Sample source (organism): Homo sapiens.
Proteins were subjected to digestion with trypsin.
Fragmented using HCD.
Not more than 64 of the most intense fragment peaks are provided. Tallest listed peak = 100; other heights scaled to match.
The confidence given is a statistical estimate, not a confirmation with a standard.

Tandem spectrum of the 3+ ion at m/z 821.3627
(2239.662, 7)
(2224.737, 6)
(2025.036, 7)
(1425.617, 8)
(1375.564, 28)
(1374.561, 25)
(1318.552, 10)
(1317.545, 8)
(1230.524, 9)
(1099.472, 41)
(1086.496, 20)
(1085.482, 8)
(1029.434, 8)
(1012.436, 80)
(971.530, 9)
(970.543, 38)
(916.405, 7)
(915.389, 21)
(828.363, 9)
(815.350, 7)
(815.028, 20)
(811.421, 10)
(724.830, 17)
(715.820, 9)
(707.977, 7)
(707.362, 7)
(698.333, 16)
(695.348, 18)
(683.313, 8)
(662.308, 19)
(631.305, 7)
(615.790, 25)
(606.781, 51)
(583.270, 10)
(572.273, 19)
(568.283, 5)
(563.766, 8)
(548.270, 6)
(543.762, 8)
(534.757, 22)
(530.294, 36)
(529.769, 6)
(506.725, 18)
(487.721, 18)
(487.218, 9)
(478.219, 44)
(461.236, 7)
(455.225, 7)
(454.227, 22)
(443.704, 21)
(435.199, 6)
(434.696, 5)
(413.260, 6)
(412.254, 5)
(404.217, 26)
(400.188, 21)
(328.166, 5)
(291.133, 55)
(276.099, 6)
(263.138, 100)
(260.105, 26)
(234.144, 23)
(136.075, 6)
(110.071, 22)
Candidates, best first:
1. (+42.01)-SYIGSNHSSLGSMSPSNMEGYSK (0.90)
Elemental formula: C102H156N28O39S2
Matched intensity: 31%
Protein's organism: Homo sapiens
Observed mass: 2461.066 Da
Labelled peaks:
| m/z | ion |
|---|---|
| 1012.436 | y9 |
| 1099.472 | y10 |
| 1375.564 | y13 isotope |
| 1374.561 | y13 |
| 234.144 | y2 |
| 110.071 | Imm-H |
| 454.227 | y4 |
| 915.389 | y8 |
| 506.725 | y9^2 |
| 583.270 | y5 |
| 1318.552 | y12 isotope |
| 828.363 | y7 |
| 1230.524 | y11 |
| 1085.482 | y21^2 |
| 1317.545 | y12 |
| 815.350 | p-H2O^3 |
| 136.075 | Imm-Y |
| 276.099 | internal GSM |